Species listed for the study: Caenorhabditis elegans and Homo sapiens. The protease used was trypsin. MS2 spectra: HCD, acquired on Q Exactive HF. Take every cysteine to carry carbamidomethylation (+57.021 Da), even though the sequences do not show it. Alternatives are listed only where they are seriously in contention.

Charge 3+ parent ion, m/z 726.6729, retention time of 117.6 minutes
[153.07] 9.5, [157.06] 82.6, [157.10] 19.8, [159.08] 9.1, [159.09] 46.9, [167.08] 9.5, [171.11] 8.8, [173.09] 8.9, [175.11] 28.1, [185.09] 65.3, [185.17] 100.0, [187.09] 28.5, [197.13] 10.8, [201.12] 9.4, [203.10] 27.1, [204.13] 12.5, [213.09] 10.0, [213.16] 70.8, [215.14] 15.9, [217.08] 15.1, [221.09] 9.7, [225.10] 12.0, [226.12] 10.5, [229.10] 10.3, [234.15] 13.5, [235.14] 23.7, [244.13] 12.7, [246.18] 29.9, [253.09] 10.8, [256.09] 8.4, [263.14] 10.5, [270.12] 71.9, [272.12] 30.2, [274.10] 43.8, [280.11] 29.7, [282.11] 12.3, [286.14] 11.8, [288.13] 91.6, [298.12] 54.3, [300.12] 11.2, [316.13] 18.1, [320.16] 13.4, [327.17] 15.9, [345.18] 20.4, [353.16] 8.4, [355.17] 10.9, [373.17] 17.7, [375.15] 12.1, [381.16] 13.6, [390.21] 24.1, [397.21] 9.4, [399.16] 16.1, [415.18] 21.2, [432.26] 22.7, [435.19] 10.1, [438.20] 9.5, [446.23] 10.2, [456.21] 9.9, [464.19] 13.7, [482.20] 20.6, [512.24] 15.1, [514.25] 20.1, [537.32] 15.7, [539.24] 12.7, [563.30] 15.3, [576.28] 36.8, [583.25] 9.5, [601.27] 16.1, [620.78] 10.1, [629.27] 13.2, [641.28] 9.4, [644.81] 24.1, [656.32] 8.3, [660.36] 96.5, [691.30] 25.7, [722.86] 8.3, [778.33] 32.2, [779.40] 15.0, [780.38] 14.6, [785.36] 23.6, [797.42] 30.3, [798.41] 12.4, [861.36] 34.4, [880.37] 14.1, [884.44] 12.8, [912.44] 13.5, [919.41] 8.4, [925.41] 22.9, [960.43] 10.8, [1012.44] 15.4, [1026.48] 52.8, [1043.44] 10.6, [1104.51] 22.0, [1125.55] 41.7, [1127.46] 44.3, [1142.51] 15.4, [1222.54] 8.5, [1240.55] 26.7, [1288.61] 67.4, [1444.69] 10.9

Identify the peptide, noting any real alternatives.
EWTTTDGVYVNDHPMWVK (confidence 99%)

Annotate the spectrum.
| m/z | ion |
|---|---|
| 159.09 | immonium W |
| 246.18 | y2 |
| 256.09 | int. TDG-H2O |
| 272.12 | int. DGV |
| 274.10 | int. TDG |
| 288.13 | a2 |
| 298.12 | b2-H2O |
| 316.13 | b2 |
| 320.16 | int. GVY |
| 373.17 | int. TDGV |
| 375.15 | int. TTDG |
| 399.16 | b3-H2O |
| 415.18 | int. PMW |
| 432.26 | y3 |
| 435.19 | int. DGVY |
| 514.25 | int. PMWV |
| 563.30 | y4 |
| 644.81 | y10 2+ |
| 660.36 | y5 |
| 722.86 | y12 2+ |
| 780.38 | y13 2+ |
| 797.42 | y6 |
| 912.44 | y7 |
| 1026.48 | y8 |
| 1125.55 | y9 |
| 1288.61 | y10 |
| 1444.69 | y12 |

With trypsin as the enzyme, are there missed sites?
The peptide contains none.